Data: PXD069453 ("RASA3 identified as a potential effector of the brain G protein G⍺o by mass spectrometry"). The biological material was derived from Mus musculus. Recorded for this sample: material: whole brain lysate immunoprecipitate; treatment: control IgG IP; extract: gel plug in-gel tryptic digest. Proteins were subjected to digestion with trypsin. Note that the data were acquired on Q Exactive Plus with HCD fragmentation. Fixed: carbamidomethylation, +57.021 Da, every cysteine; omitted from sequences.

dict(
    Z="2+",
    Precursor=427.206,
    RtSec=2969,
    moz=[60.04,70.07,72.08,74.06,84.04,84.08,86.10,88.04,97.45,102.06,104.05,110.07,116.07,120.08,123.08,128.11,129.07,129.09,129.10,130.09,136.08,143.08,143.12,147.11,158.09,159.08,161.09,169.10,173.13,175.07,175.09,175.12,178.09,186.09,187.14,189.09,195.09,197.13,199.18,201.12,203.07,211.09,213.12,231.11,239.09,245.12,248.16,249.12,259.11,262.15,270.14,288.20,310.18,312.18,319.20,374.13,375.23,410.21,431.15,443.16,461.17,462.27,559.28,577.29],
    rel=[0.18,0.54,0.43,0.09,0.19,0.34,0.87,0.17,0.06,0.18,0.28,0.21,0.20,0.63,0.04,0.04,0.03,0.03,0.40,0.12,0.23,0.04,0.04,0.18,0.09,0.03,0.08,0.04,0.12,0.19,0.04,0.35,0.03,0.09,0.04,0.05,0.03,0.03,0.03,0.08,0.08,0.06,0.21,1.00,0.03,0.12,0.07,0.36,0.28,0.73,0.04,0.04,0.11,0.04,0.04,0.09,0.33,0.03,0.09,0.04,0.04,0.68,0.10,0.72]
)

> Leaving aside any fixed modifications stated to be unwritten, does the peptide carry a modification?
The answer is no.

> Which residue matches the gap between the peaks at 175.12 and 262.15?
For a gap of 87.03, the match is serine (S), with residue mass 87.03.

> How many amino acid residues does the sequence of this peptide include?
The peptide has 7 residues.

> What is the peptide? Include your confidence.
1. EFDSISR [90%]
2. SNNDIPPP [5%]
Different peptides fit this precursor.

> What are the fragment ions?
60.04 -> Imm-S, 84.04 -> Imm-E-H2O, 86.10 -> Imm-L/I, 88.04 -> Imm-D, 102.06 -> a1, 120.08 -> Imm-F, 158.09 -> y1-NH3, 173.13 -> internal SI-CO, 175.07 -> internal DS-CO, 175.12 -> y1, 201.12 -> internal SI, 203.07 -> internal DS, 245.12 -> y2-NH3, 249.12 -> a2, 259.11 -> b2-H2O, 262.15 -> y2, 374.13 -> b3-H2O, 375.23 -> y3, 461.17 -> b4-H2O, 462.27 -> y4, 559.28 -> y5-H2O, 577.29 -> y5